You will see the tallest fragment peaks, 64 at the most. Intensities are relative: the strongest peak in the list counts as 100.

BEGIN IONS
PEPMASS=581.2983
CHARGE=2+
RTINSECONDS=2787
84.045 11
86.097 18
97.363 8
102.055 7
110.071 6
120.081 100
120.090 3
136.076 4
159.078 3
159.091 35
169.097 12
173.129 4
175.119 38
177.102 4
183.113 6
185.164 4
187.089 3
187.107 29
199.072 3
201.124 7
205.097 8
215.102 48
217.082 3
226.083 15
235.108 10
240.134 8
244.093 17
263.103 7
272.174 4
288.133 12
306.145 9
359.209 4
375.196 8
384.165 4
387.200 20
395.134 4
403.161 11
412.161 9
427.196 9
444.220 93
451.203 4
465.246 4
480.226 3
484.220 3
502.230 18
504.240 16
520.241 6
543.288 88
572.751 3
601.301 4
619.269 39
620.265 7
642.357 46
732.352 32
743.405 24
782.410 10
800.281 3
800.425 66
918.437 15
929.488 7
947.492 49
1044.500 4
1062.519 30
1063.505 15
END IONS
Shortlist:
- VDFGTVVGPDR | almost certain, 99%
Theoretical neutral mass: 1160.5826 Da
Precursor error: -0.5 ppm
Organism: Paracoccus denitrificans
Residues the ladder does not order: P9-D10
Peak labels: 175.119 y1 | 387.200 y3 | 444.220 y4 | 543.288 y5 | 642.357 y6 | 743.405 y7 | 800.425 y8 | 947.492 y9 | 1062.519 y10 | 215.102 b2 | 520.241 b5 | 427.196 y4-NH3 | 782.410 y8-H2O | 929.488 y9-H2O | 465.246 y9-H2O++ | 502.230 b5-H2O | 601.301 b6-H2O | 187.107 a2 | 173.129 int. TV-CO | 177.102 int. FG-CO | 183.113 int. TV-H2O | 201.124 int. TV | 205.097 int. FG | 235.108 int. DF-CO | 263.103 int. DF | 288.133 int. FGT-H2O | 306.145 int. FGT | 120.081 imm F

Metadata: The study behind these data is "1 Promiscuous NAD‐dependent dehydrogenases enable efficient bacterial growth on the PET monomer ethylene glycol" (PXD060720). The sample material stems from Paracoccus denitrificans SD1. Conditions of this sample: material: cells. Proteins were cut into peptides with trypsin. Acquisition: HCD on Orbitrap Exploris 480.